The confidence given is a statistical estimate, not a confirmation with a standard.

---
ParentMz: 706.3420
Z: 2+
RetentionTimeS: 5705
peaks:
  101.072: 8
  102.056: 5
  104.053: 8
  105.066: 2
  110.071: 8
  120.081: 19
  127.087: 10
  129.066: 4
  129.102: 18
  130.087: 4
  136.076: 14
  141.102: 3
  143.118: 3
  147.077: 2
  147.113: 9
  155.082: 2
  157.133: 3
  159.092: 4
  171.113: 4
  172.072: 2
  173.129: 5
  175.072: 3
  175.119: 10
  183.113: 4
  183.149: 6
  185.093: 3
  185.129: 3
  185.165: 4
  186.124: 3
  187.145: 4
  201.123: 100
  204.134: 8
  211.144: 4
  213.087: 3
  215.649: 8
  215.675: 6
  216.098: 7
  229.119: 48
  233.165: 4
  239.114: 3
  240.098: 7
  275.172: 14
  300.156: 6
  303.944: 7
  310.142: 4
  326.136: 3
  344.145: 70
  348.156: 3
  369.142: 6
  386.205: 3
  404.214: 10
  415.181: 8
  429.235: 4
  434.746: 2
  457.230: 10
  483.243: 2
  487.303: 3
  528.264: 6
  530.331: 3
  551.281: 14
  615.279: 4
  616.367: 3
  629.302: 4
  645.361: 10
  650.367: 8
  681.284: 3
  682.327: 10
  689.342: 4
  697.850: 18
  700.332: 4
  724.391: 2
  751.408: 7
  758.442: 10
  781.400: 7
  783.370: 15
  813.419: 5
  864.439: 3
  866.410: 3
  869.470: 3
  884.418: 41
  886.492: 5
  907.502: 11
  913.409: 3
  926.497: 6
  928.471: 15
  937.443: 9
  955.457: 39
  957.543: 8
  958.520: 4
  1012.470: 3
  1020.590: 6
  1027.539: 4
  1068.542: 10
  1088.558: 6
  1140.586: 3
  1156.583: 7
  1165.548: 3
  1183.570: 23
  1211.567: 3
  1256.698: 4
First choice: DIDLATTMFEAGK
Est. probability: 0.99
Chemical formula: C61H98N14O22S
Monoisotopic mass: 1410.6701 Da
Mass error: -0.4 ppm
Intensity explained: 60%
Neutral mass: 1410.669 Da
Fragment assignments: {"a2": 201.123, "b3": 344.145, "b2": 229.119, "y8": 884.418, "y9": 955.457, "y11": 1183.570, "Imm-F": 120.081, "y1-18": 129.102, "y7": 783.370, "y3": 275.172, "y5": 551.281, "y4": 404.214, "y6": 682.327, "b4": 457.230, "y10": 1068.542, "y9-18": 937.443, "y1": 147.113, "y2": 204.134, "Imm-M": 104.053, "AG-28 internal": 101.072, "DLA internal": 300.156, "b5": 528.264, "Imm-E": 102.056, "a4": 429.235, "AG internal": 129.066, "y1-17": 130.087, "b3-18": 326.136, "LA internal": 185.129, "y8-18": 866.410, "y4-18": 386.205, "y11-18": 1165.548, "FEA internal": 348.156, "y2-18": 186.124, "LA-28 internal": 157.133}

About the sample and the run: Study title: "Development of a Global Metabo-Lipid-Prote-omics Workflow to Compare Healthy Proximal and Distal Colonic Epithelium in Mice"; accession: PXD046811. Sample organism: Mus musculus. Experimental condition: genotype: wild type; health: healthy. Digestion of the proteins employed trypsin. MS instrument: Q Exactive HF-X | fragmentation: HCD.